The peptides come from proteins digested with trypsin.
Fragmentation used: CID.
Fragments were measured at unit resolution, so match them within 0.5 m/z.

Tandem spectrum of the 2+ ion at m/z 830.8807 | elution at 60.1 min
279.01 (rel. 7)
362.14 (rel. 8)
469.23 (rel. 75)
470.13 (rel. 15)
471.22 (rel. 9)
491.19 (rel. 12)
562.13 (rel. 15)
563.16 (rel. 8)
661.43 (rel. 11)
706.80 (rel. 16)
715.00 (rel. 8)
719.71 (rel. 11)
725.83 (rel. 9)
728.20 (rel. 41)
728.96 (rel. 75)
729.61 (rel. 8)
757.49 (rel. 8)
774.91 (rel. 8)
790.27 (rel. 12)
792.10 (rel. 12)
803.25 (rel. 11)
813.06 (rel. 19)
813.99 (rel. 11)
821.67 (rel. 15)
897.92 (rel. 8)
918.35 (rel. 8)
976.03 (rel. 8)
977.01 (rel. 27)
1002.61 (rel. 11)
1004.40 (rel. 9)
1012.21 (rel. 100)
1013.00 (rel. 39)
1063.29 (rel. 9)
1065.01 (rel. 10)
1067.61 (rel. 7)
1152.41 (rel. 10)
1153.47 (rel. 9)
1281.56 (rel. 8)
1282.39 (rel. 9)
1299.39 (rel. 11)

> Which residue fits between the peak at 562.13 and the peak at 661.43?
Peak-to-peak difference 99.30; matches valine (V), residue mass 99.07.

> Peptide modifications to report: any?
No modification to report.

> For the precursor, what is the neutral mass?
Neutral mass: 1659.747 Da; formula: (m/z − 1.00728) × 2.

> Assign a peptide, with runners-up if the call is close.
TFMESFQEVAESQK
ID confidence: 0.99

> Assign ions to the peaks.
362.14: y3
491.19: y4
562.13: y5
661.43: y6
706.80: y12 2+
790.27: y7
821.67: precursor-H2O 2+
918.35: y8
1152.41: y10 or b10-H2O
1282.39: b11-NH3
1299.39: b11

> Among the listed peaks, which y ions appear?
y3, y4, y5, y6, y7, y8 and y12.